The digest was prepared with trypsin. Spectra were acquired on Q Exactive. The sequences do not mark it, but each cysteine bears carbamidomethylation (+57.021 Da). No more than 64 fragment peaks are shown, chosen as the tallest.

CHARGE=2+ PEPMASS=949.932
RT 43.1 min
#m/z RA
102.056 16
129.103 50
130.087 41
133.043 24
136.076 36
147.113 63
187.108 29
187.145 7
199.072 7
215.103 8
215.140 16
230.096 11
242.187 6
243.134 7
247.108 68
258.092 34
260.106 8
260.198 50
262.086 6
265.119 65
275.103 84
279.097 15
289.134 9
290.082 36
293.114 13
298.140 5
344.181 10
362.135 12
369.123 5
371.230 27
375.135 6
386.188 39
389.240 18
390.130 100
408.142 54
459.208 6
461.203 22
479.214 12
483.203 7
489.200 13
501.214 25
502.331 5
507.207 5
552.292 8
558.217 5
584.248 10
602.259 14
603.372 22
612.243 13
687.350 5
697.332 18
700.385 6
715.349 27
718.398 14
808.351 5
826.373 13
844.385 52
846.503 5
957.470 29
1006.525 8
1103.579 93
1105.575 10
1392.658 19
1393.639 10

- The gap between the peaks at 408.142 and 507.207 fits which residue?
  Taking the difference yields 99.065, in agreement with valine (V), residue mass 99.068.

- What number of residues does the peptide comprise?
  It contains 15 residues.

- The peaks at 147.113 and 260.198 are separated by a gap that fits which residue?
  The gap is 113.085, which matches leucine or isoleucine (L/I), residue mass 113.084.

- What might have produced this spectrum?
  {"EYDVCEPCKDTIELK": "99%"}

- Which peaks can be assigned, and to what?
  - 390.130: b3-18
- 1103.579: y9
- 275.103: b2-18
- 265.119: a2
- 147.113: y1
- 408.142: b3
- 129.103: y1-18
- 260.198: y2
- 130.087: y1-17
- 386.188: internal PCK
- 290.082: internal CE
- 136.076: imm Y
- 258.092: internal PC
- 187.108: internal DV-28
- 371.230: y3-18
- 715.349: internal PCKDTI
- 501.214: internal PCKD
- 133.043: imm C(cam)
- 603.372: y5
- 1392.658: y11
- 389.240: y3
- 102.056: a1
- 215.140: internal TI
- 279.097: internal YD
- 718.398: y6
- 602.259: internal PCKDT
- 489.200: b4-18
- 293.114: b2
- 479.214: a4
- 230.096: internal PC-28
- 344.181: internal TIE
- 289.134: internal CK
- 260.106: internal VC
- 1006.525: y8
- 552.292: y9^2+
- 215.103: internal DV
- 187.145: internal TI-28
- 243.134: internal IE
- 242.187: y2-18
- 459.208: internal DTIE
- 375.135: internal DVC
- 262.086: internal CE-28
- 700.385: y6-18
- 502.331: y4
- 846.503: y7
- 507.207: b4

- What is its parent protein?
  Uncharacterized protein (HMPREF9195_00012, A0AA87NU35, Treponema medium), residues 27 to 41.

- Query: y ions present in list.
  y1, y2, y3, y4, y5, y6, y7, y8, y9 and y11.